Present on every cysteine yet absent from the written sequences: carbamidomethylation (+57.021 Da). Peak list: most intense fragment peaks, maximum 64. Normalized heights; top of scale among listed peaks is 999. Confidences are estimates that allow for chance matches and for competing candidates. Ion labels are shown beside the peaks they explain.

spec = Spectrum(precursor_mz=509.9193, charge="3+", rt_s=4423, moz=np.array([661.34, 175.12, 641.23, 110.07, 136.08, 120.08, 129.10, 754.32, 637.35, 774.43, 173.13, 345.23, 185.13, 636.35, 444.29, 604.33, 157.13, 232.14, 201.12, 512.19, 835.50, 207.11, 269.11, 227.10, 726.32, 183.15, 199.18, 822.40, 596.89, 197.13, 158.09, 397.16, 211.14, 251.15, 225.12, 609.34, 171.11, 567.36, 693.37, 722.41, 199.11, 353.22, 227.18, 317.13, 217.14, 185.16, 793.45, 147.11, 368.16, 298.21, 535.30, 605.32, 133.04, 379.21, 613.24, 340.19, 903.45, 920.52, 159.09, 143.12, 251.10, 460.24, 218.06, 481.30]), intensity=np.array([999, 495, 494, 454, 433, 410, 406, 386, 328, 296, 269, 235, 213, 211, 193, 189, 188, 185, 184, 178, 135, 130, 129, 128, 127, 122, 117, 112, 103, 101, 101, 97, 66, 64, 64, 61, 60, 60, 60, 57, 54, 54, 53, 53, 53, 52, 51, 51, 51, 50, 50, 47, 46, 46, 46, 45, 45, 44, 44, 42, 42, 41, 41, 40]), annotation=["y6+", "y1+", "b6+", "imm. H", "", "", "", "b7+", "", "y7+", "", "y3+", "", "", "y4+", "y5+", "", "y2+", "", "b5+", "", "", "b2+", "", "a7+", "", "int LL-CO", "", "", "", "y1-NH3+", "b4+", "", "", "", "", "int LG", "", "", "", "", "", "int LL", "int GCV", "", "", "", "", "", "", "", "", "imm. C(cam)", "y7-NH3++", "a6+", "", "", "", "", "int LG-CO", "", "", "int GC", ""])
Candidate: HMGADELLGCVLGR [99%]
Mods: only the fixed ones
Formula: C63H106N20O20S2
Monoisotopic mass: 1526.7334 Da
Intensity explained: 52%
Source protein: Response regulator (MXAN_7024, Q1CWT6)
Measured neutral mass: 1526.736 Da
Stretches of unproven order: H1-M2, G3-A4

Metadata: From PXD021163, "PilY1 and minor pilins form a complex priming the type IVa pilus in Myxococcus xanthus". Taxon: Myxococcus xanthus DK 1622. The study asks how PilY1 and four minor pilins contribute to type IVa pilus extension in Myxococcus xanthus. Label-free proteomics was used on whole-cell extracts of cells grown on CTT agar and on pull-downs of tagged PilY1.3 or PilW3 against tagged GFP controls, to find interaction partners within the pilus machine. Sample details: strain: DK1622 derivative. Digested with trypsin. The peptides were measured on Q Exactive.